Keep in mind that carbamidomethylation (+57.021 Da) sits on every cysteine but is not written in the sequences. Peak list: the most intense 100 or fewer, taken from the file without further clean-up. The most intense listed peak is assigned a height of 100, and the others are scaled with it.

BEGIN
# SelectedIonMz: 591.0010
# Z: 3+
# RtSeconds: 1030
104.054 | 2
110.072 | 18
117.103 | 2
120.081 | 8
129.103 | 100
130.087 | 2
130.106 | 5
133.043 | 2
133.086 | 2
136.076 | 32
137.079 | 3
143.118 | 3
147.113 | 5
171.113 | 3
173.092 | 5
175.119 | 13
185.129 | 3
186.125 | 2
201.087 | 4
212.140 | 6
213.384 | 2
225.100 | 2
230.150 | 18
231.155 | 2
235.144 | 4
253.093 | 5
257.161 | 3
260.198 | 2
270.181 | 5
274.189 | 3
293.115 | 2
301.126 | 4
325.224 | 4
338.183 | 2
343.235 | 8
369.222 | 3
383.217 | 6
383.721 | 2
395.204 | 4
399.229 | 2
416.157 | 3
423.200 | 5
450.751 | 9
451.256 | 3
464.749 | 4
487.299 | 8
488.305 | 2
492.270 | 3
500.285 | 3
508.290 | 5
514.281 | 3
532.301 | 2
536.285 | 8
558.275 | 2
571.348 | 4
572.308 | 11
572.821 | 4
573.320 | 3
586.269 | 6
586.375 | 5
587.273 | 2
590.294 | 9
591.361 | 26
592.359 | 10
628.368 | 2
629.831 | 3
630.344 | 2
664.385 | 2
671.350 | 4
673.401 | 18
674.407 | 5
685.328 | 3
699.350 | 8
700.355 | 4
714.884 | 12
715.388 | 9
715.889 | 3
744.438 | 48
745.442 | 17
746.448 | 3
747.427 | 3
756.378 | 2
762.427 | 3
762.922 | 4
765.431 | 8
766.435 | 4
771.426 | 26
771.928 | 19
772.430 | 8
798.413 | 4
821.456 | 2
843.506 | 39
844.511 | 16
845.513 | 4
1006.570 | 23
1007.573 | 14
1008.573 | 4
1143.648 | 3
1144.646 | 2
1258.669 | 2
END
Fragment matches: 175.119 -> y1 | 274.189 -> y2 | 487.299 -> y4 | 673.401 -> y6 | 744.438 -> y7 | 843.506 -> y8 | 1006.570 -> y9 | 629.831 -> y11^2 | 714.884 -> y13^2 | 771.426 -> y14^2 | 230.150 -> b2 | 343.235 -> b3 | 628.368 -> b6 | 765.431 -> b7 | 383.217 -> b7^2 | 464.749 -> b8^2 | 514.281 -> b9^2 | 257.161 -> y2-NH3 | 762.427 -> y14-H2O^2 | 212.140 -> b2-H2O | 325.224 -> b3-H2O | 143.118 -> int(LG-CO) | 171.113 -> int(LG) | 225.100 -> int(DH-CO) | 253.093 -> int(DH) | 416.157 -> int(DHY) | 423.200 -> int(GIDH) | 110.072 -> immonium H | 136.076 -> immonium Y | 137.079 -> immonium Y iso1 | 231.155 -> b2 iso1 | 383.721 -> b7^2 iso1 | 488.305 -> y4 iso1 | 674.407 -> y6 iso1 | 715.388 -> y13^2 iso1 | 715.889 -> y13^2 iso2 | 745.442 -> y7 iso1 | 746.448 -> y7 iso2 | 762.922 -> y14-H2O^2 iso1 | 766.435 -> b7 iso1 | 771.928 -> y14^2 iso1 | 772.430 -> y14^2 iso2 | 844.511 -> y8 iso1 | 845.513 -> y8 iso2 | 1007.573 -> y9 iso1 | 1008.573 -> y9 iso2
Ranked matches:
#1 TKLGIDHYVASVNVVR - 0.99
Modified residues: none | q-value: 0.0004 | Neutral mass: 1769.981 Da | Order not fixed by the main ion series: T1-K2, G4-I5, S11-V12, N13-V14

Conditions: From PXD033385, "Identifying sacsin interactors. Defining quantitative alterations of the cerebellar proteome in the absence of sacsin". The study's record names Homo sapiens and Mus musculus. Sample details: strain: SH-SY5Y; material: SH-SY5Y cells differentiated into neurons; genotype: wild type; treatment: anti-sacsin immunoprecipitation; extract: sacsin immunoprecipitation eluate; method: Q Exactive HF. Protease used: trypsin. The fragmentation method was HCD.